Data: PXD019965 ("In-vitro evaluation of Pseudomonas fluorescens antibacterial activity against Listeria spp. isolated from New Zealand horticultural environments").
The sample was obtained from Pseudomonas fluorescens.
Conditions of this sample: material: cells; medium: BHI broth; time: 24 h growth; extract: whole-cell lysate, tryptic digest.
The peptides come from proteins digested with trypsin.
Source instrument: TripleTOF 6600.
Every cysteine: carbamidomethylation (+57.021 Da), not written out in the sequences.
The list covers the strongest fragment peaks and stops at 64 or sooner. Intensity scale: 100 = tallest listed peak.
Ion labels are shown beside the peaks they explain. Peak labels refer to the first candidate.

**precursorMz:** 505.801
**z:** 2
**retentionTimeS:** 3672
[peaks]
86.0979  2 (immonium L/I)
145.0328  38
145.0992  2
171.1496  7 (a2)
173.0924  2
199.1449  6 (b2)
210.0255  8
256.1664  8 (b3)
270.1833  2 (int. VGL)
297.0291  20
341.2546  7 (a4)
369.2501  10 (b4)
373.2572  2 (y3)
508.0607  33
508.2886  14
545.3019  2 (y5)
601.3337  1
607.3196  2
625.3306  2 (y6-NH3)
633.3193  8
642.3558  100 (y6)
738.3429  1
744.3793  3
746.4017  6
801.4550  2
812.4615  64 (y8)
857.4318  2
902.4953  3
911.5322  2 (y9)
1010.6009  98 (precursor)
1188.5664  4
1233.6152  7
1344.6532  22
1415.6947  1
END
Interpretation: VVGLPGDVVR
Confidence: near certain, 99%
Modifications: none; Formula: C45H79N13O13; Calculated monoisotopic mass: 1009.5920 Da; Explained intensity: 63%; Source protein: Signal peptidase I (lepB, P26844); Position in protein: 147-156; Precursor neutral mass: 1009.587 Da
Probable second peptide in the scan: TAGVDESIHVFEGR [z=3] - b2 (173.0924), y5 (607.3196), y6 (744.3793), y10 (1188.5664), y12 (1344.6532), y13 (1415.6947)